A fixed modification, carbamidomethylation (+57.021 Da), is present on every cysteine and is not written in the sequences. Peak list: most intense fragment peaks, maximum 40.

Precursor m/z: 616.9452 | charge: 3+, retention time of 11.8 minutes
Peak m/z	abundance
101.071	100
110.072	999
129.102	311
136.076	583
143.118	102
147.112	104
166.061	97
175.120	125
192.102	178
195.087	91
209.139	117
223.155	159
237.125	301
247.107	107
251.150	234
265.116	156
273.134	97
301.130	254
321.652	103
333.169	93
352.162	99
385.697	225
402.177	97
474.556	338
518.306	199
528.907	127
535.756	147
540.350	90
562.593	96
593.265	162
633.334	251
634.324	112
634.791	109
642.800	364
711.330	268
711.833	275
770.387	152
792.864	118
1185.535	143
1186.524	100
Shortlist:
#1 YTYHVDANDHDQSRK | almost certain, 99%
Modified residues: none | Chemical formula: C78H113N25O28 | Theoretical neutral mass: 1847.8187 Da | Mass error: -2.7 ppm | From protein: Semenogelin-1 (SEMG1, P04279) | Protein's organism: Homo sapiens | Observed mass: 1847.814 Da | Specificity: one end was not made by the enzyme
Fragment ions:
* 101.071 = Imm-Q
* 110.072 = Imm-H
* 129.102 = y1-H2O
* 136.076 = Imm-Y
* 147.112 = y1
* 237.125 = a2
* 247.107 = b2-H2O
* 265.116 = b2
* 273.134 = internal-YH-CO
* 301.130 = internal-YH
* 352.162 = internal-HVD
* 385.697 = y6(2+)
* 402.177 = internal-TYH
* 474.556 = y12(3+)
* 518.306 = y4
* 528.907 = y13(3+)
* 535.756 = y9(2+)
* 562.593 = y14(3+)
* 593.265 = y10(2+)
* 633.334 = y5
* 642.800 = y11(2+)
* 711.330 = y12(2+)
* 711.833 = y12(2+) isotope
* 770.387 = y6
* 792.864 = y13(2+)
* 1185.535 = y10

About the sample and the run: The sample is from Homo sapiens. The sample: material: sperm; extract: acid-extracted protamines, gel bands of protamine 1 and 2. Proteolytic enzyme: trypsin. Data acquired on Orbitrap Fusion Lumos.